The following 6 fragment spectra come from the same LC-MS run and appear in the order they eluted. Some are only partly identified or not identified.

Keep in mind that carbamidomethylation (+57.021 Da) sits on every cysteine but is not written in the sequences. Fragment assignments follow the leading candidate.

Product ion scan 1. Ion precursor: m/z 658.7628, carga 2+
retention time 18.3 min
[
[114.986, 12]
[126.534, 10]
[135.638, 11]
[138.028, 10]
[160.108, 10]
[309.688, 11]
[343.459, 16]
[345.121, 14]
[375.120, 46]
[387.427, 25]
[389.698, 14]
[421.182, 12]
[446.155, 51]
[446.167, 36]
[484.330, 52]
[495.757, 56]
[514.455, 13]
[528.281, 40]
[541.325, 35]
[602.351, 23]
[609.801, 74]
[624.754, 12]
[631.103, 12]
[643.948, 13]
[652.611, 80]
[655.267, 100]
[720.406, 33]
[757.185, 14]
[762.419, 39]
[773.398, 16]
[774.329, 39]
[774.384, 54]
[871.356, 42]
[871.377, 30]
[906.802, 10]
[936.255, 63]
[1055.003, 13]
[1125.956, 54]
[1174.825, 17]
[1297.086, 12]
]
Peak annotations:
- y(6), 774.329
- y(7), 871.377
- b(4), 375.120
- b(5), 446.155
- y(7)-H3PO4, 773.398
Matches: {"GSDDAPYS[+79.9663]PTAR": "moderate", "GSDDAPY[+79.9663]SPTAR": "very low", "GSDDAPYSPT[+79.9663]AR": "very low"}
Positional isomers that this scan does not fully resolve.

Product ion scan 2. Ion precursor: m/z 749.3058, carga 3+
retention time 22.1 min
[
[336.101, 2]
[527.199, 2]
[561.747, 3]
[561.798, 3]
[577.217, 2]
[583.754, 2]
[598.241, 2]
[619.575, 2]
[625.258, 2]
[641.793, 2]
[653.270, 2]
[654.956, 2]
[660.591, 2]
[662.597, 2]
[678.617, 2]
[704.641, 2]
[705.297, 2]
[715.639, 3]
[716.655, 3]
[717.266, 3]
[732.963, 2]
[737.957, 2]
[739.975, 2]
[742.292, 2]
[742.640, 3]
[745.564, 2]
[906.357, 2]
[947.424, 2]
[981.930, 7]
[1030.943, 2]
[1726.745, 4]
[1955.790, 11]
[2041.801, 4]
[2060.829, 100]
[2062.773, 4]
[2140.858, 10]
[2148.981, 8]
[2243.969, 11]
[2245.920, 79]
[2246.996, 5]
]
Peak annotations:
- y(19), 2060.829
- b(19), 2041.801
- b(20), 2140.858
- y(19)-H3PO4++, 981.930
- prec-H3PO4+++, 716.655
- prec, 2245.920
Matches: {"GQPAS[+79.9663]PSAHMVSHSHS[+79.9663]PSVVS": "very low", "GQPAS[+79.9663]PSAHMVSHSHSPSVVS[+79.9663]": "very low"}
Positional isomers that this scan does not fully resolve.

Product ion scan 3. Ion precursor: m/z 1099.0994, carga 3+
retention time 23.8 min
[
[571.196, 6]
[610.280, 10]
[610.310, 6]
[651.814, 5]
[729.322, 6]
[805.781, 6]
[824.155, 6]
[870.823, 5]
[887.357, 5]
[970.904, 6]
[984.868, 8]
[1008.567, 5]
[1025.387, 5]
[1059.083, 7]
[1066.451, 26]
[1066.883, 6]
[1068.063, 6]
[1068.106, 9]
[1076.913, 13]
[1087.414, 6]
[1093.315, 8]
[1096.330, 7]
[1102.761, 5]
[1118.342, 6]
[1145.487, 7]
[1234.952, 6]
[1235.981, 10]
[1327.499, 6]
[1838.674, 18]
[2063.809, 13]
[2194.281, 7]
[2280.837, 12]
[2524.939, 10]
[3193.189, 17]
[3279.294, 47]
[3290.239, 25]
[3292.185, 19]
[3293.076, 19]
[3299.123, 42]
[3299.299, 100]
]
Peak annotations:
- y(5), 610.280
- y(15)++, 805.781
- y(17), 1838.674
- y(19), 2063.809
- y(24), 2524.939
- b(11), 1145.487
- y(20)-H2O++, 1066.883
- prec-H3PO4+++, 1066.451
Matches: {"LAQDSQQGGMESPQVEADSGDGDSS[+79.9663]EYQDGK": "very low", "LAQDSQQGGMESPQVEADSGDGDS[+79.9663]SEYQDGK": "very low", "LAQDSQQGGMESPQVEADSGDGDSSEY[+79.9663]QDGK": "very low", "LAQDSQQGGMESPQVEADS[+79.9663]GDGDSSEYQDGK": "very low"}
Positional isomers that this scan does not fully resolve.

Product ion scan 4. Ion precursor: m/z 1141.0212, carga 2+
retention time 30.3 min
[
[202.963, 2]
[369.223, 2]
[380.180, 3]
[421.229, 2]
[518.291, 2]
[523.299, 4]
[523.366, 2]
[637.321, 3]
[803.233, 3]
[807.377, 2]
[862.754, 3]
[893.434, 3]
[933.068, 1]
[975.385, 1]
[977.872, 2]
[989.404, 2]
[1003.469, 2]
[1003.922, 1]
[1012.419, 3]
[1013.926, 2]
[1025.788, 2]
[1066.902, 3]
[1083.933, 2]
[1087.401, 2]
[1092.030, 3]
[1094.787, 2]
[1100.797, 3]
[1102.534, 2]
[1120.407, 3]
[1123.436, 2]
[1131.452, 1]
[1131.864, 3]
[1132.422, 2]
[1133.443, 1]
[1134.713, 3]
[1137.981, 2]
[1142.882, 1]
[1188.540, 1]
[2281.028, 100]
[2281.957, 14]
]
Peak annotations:
- y(3), 369.223
- y(5), 523.299
- y(12), 1188.540
- prec-H3PO4++, 1092.030
- prec, 2281.028
Matches: {"RYWEEETVPTTAGAS[+79.9663]PGPPR": "low", "RYWEEETVPT[+79.9663]TAGASPGPPR": "very low", "RYWEEETVPTT[+79.9663]AGASPGPPR": "very low"}
Positional isomers that this scan does not fully resolve.

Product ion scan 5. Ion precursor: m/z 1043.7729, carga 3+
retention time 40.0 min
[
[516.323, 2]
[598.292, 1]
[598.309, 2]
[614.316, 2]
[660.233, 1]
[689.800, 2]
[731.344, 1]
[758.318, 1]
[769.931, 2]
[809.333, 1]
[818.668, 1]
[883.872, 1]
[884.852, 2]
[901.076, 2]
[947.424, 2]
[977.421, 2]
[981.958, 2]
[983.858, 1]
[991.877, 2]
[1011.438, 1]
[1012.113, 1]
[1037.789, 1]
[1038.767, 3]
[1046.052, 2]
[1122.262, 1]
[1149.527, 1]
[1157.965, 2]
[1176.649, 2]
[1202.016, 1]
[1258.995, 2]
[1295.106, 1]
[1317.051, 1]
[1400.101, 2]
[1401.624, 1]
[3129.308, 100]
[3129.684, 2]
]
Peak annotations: no ion series assigned
Matches: no peptide assigned

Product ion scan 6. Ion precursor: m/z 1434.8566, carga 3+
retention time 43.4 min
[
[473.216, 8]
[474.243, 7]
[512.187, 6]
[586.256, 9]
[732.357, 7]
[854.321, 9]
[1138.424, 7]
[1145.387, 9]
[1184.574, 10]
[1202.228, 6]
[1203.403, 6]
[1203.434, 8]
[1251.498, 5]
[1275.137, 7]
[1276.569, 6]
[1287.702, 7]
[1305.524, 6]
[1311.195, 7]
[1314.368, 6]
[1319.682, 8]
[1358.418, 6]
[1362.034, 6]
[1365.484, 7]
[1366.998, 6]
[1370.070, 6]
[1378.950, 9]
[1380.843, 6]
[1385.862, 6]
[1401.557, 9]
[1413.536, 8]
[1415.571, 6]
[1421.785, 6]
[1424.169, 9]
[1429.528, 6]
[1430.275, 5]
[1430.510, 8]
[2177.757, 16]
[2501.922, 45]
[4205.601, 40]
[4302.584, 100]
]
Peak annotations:
- y(4), 473.216
- y(6), 732.357
- y(20)++, 1138.424
- y(22), 2501.922
- y(24)++, 1365.484
- b(7), 854.321
- y(5)-H2O, 586.256
- prec-CH4SO+++, 1413.536
- prec, 4302.584
Matches: {"FSEMMNNM[+15.9949]GGDEDVDLPEVDGADDDSQDS[+79.9663]DDEKMPDLE": "low", "FSEMMNNM[+15.9949]GGDEDVDLPEVDGADDDS[+79.9663]QDSDDEKMPDLE": "very low"}
Positional isomers that this scan does not fully resolve.

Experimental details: Taxonomy: Homo sapiens. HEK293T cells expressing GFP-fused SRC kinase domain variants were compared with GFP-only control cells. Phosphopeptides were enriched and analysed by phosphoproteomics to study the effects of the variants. Conditions of this sample: strain: HEK293T; material: cell lysate; extract: TiO2 phosphopeptide enrichment; genotype: GFP only (control). Proteolytic enzyme: trypsin.